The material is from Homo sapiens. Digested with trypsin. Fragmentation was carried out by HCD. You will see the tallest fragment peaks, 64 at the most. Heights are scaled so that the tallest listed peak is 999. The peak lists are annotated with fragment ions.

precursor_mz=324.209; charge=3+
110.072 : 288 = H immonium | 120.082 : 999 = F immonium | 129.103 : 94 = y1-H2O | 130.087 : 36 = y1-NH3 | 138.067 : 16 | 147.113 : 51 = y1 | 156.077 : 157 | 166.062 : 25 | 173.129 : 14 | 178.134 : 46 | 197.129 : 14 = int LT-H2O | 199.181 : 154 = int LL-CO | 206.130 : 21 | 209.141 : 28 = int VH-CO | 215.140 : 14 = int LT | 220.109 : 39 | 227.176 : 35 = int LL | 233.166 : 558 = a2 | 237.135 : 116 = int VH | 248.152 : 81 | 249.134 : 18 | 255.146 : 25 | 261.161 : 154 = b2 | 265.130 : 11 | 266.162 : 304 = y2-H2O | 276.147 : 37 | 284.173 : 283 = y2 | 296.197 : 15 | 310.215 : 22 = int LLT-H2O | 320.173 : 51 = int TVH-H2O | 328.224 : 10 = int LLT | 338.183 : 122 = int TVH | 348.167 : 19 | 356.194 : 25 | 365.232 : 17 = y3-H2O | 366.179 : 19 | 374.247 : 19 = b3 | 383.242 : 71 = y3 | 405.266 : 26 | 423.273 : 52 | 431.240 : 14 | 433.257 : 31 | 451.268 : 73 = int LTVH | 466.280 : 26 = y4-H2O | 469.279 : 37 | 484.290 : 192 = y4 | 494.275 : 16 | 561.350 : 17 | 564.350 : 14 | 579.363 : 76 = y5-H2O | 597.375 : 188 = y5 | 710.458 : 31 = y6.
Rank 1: LFLLTVHK (prob. 99%)
Modifications: none; Monoisotopic mass: 969.6011 Da; Intensity explained: 84%; Measured neutral mass: 969.605 Da; Residues whose order the peaks leave open: L1-F2